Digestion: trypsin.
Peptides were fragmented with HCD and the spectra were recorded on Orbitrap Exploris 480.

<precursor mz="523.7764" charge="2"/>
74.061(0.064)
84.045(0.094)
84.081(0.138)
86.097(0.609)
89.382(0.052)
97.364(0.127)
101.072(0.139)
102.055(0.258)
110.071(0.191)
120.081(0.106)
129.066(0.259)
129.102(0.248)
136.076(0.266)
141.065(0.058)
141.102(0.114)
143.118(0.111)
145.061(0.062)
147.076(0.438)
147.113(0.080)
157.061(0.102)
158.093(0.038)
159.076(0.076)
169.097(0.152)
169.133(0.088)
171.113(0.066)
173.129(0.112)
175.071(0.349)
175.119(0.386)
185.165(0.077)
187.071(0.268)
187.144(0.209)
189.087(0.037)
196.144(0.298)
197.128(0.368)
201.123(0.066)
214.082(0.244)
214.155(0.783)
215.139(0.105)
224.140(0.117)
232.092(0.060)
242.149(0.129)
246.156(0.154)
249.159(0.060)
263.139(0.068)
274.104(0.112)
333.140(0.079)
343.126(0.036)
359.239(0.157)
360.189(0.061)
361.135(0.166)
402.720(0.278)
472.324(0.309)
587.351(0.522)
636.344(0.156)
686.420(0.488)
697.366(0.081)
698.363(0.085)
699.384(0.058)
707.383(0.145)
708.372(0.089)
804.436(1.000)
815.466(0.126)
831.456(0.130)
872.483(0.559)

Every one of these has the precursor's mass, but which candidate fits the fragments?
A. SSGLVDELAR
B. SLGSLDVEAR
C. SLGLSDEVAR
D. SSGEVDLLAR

SSGEVDLLAR, choice D. The b and y ions that match come to 7 for A, 3 for B, 3 for C and 11 for D.

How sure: 99%
Fragment ions: 84.05 [E-H2O immonium]; 86.10 [L/I immonium]; 102.06 [E immonium]; 147.08 [a2+]; 157.06 [b2-H2O+]; 158.09 [y1-NH3+]; 175.07 [b2+]; 175.12 [y1+]; 214.08 [b3-H2O+]; 232.09 [b3+]; 246.16 [y2+]; 274.10 [internal-SGE]; 333.14 [a4+]; 343.13 [b4-H2O+]; 359.24 [y3+]; 361.14 [b4+]; 472.32 [y4+]; 587.35 [y5+]; 686.42 [y6+]; 815.47 [y7+]; 872.48 [y8+]